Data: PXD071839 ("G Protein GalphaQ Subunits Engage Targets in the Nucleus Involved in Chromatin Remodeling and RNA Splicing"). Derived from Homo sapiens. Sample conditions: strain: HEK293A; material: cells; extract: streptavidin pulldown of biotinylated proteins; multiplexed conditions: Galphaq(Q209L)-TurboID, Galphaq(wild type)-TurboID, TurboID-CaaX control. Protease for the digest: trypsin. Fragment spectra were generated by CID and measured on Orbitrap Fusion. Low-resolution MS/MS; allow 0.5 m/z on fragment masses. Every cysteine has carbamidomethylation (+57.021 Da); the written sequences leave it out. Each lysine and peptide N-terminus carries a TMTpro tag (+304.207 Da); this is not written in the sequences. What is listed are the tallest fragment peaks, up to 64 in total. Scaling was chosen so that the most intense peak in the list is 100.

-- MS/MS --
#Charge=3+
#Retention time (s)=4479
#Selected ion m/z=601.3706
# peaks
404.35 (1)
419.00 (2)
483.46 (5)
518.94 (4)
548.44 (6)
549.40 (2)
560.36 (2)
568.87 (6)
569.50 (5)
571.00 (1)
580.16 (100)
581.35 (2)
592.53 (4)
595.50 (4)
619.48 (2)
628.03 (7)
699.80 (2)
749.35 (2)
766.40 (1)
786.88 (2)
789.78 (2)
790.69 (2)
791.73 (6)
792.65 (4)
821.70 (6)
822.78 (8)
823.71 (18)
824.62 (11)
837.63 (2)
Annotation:
y(2) 548.44
b(3)(2+) 483.46
b(4)(2+) 518.94
b(5)(2+) 592.53
b(6)(2+) 628.03
y(2) M+1 549.40
Call: VKEAM[Oxidation]APK (90%)
Molecular formula: C62[13C]21H143N13[15N]6O21S | Theoretical neutral mass: 1801.0953 Da | Cleavages seen: 4 of 7 | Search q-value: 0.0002 | From protein: Beta-casein (CSN2, P02666) | Organism: Bos taurus | Observed mass: 1801.090 Da | Stretches of unproven order: V1-E3, P7-K8